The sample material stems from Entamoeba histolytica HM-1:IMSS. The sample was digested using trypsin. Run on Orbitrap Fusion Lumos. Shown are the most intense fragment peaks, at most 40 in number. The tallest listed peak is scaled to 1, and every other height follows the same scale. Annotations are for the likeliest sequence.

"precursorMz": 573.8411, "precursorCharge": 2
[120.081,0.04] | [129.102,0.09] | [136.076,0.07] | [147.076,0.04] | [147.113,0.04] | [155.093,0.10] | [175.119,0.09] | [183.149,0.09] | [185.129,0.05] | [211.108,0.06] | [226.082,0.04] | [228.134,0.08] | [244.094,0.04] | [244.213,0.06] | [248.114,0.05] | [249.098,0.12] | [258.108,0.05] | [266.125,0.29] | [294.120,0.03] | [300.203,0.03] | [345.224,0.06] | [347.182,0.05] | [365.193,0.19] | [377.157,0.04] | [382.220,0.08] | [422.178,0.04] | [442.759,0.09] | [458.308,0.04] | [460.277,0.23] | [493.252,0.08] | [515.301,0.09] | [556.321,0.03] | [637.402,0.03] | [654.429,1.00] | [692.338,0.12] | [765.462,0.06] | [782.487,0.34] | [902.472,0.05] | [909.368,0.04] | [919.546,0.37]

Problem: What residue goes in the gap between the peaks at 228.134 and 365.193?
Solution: Here the gap is 137.059, a match for histidine (H) with its residue mass of 137.059.

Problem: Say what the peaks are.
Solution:
| m/z | ion |
|---|---|
| 175.119 | y1 |
| 345.224 | y3 |
| 458.308 | y4 |
| 654.429 | y6 |
| 782.487 | y7 |
| 919.546 | y8 |
| 460.277 | y8++ |
| 228.134 | b2 |
| 365.193 | b3 |
| 493.252 | b4 |
| 637.402 | y6-NH3 |
| 765.462 | y7-NH3 |
| 211.108 | b2-NH3 |
| 347.182 | b3-H2O |
| 266.125 | internal QH |

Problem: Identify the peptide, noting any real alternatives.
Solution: VQHQPVLGLR
Certainty: 0.99

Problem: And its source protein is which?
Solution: Rho GDP exchange inhibitor, putative (EHI_147570, C4M6L6), residues 87 to 96.

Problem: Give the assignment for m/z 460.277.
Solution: The ion y8++ gives the peak at m/z 460.277; it corresponds to the last 8 residues (HQPVLGLR), charge 2+.

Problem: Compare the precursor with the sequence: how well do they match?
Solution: The theoretical m/z is 573.8407, which gives an error of +0.6 ppm.